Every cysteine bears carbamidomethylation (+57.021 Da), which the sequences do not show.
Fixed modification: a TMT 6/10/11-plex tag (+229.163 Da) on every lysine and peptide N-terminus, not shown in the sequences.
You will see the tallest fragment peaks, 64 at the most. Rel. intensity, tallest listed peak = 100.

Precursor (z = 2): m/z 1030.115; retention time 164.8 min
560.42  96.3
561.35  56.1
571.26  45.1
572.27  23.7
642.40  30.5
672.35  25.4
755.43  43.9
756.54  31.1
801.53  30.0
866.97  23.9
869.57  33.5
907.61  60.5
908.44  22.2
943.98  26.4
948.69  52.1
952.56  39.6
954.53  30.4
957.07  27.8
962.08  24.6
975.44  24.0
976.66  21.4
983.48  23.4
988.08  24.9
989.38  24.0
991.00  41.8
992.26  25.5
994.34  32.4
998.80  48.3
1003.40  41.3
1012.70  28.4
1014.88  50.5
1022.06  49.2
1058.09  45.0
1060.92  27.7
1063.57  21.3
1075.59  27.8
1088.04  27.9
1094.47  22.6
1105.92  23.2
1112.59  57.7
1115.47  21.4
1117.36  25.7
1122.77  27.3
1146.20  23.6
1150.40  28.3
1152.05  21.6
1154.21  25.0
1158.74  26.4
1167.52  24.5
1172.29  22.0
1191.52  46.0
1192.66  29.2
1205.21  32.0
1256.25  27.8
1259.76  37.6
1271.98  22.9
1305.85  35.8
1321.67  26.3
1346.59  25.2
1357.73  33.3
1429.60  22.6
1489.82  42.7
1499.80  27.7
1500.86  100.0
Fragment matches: 560.42 y(3) +PSK, 801.53 y(5) +LQ, 948.69 y(6) +F, 1191.52 y(8) +EN, 571.26 b(3) +LID, 642.40 b(4) +A, 755.43 b(5) +L, 1499.80 b(11), 1094.47 b(8)-NH3, 1192.66 y(8) M+1
First choice: LIDALIENFLQPSK, 98%
Mods: only the fixed ones | Formula: C90[13C]8H161N19[15N]2O26 | Matched intensity: 20% | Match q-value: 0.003 | Measured neutral mass: 2058.215 Da

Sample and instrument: The biological source of the sample is Homo sapiens. Experimental condition: fraction: 17. Proteins were cut into peptides with trypsin. Precursors were fragmented using CID; instrument: Orbitrap Fusion Lumos. Fragments were measured at unit resolution, so match them within 0.5 m/z.